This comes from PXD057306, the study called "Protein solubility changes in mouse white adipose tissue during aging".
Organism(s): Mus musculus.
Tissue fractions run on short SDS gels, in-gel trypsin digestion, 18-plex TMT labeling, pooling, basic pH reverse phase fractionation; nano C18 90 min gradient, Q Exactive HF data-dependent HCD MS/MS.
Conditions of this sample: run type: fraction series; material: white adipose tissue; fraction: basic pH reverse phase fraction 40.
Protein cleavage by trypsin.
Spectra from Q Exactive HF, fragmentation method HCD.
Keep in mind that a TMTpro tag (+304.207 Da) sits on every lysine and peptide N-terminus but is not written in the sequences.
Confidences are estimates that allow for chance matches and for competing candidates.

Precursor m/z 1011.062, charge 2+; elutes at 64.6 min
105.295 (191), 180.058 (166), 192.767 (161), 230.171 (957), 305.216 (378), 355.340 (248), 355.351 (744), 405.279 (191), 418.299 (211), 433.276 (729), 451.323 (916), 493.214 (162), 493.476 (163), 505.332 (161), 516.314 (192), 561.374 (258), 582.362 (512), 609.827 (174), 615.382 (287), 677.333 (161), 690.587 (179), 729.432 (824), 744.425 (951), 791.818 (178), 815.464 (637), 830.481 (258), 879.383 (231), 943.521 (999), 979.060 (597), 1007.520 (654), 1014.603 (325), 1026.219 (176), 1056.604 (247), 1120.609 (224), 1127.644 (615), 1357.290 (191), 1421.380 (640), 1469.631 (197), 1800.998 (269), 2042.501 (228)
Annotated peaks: 943.52 is b6-CH4SO; 744.43 is b4-CH4SO; 451.32 is y1; 729.43 is y3; 433.28 is b1; 1007.52 is b6; 815.46 is b5-CH4SO; 1127.64 is b8-CH4SO; 979.06 is parent-CH4SO 2+; 582.36 is y2; 305.22 is cleaved tag; 1014.60 is y6; 615.38 is b3-CH4SO; 830.48 is y4; 1056.60 is b7-CH4SO; 1120.61 is b7; 516.31 is b2-CH4SO; 405.28 is a1
What it could be:
  QM(+15.99)VEAQLATFMK (prob. 99%)
Chemical formula: C77[13C]14H151N17[15N]4O25S2
Calculated mass: 2020.0983 Da
Share of listed intensity explained: 61%
Cleavages seen: 7 of 11
Precursor neutral mass: 2020.109 Da
Residues whose order the peaks leave open: M2-Q6